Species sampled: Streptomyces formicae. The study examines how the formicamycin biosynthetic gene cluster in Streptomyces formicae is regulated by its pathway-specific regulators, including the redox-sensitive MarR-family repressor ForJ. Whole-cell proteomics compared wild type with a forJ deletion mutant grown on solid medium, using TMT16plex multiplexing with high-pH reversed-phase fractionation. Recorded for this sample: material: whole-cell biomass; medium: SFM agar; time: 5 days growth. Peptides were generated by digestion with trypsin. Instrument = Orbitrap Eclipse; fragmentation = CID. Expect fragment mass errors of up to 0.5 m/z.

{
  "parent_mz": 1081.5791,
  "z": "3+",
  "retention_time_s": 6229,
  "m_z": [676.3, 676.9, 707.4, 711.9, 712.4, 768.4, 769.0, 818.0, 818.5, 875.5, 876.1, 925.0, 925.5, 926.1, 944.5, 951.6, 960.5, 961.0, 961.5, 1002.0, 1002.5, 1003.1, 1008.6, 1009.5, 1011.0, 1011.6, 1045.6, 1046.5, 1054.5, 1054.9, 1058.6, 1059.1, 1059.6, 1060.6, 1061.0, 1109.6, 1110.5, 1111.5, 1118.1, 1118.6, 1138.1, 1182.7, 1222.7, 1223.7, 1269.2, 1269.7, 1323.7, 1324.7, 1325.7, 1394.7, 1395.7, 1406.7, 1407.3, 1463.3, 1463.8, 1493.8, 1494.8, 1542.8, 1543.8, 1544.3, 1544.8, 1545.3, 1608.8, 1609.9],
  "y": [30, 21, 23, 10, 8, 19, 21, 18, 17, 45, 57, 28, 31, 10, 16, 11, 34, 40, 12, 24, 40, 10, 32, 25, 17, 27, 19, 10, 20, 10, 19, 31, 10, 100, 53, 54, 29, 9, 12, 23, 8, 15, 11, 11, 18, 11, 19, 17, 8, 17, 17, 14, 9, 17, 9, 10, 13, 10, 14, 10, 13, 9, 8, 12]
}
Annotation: 951.6: y9 | 1008.6: y10 +G | 1109.6: y11 +T | 1222.7: y12 +L | 1323.7: y13 +T | 1394.7: y14 +A | 1493.8: y15 +V | 1608.8: y16 +D | 1269.2: y22^2 | 707.4: b4 | 676.3: b7^2 +K(tmtpro)PD | 711.9: b8^2 +A | 768.4: b9^2 +I | 818.0: b10^2 +V | 875.5: b11^2 +D | 925.0: b12^2 +V | 961.0: b13^2 +A | 1011.0: b14^2 +T | 1118.6: b16^2 +LT | 1406.7: b22^2 | 1463.3: b23^2 +L | 1009.5: y10 13C | 1110.5: y11 13C | 1223.7: y12 13C | 1324.7: y13 13C | 1395.7: y14 13C
Top candidate: (tmtpro)-ASEDK(tmtpro)PDAIVDVATLTGAMM(ox)VALGSR (50%); (tmtpro)-ASEDK(tmtpro)PDAIVDVATLTGAM(ox)MVALGSR (50%)
Same sequence; the site is what is uncertain.
Protein: Probable cytosol aminopeptidase (pepA, A0A291Q6F0); Position in protein: 373-398; Protein's organism: Streptomyces formicae